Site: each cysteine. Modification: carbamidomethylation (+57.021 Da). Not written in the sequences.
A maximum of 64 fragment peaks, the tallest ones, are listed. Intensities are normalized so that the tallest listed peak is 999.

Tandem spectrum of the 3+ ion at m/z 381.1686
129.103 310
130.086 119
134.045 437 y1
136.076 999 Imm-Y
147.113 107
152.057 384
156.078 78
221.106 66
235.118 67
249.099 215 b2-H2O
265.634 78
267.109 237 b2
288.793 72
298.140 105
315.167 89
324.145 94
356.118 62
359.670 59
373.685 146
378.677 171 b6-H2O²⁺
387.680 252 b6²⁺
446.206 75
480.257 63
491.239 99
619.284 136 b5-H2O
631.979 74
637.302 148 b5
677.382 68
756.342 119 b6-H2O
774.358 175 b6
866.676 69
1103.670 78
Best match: EHLEQHYAD, 0.98
PTMs: none; Elemental formula: C49H68N14O18; Monoisotopic mass: 1140.4836 Da; Error: +0.3 ppm; Cleavages seen: 4 of 8; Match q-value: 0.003; Source protein: Nucleoside diphosphate kinase (AO090102000558, Q2UA38); Residues: 45-53; Precursor neutral mass: 1140.484 Da; Peptide ends: one end was not made by the enzyme; Order taken from the database: E1-H2, L3-Q5, Y7-A8

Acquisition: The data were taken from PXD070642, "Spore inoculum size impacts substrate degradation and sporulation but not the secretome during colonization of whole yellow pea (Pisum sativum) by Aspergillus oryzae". Species listed for the study: Lathyrus oleraceus and Aspergillus oryzae RIB40. Experimental condition: material: aqueous extract of colonized pea; time: 7 days; medium: whole yellow pea (solid-state fermentation). The protease used was trypsin. Spectrometer: Orbitrap Exploris 480.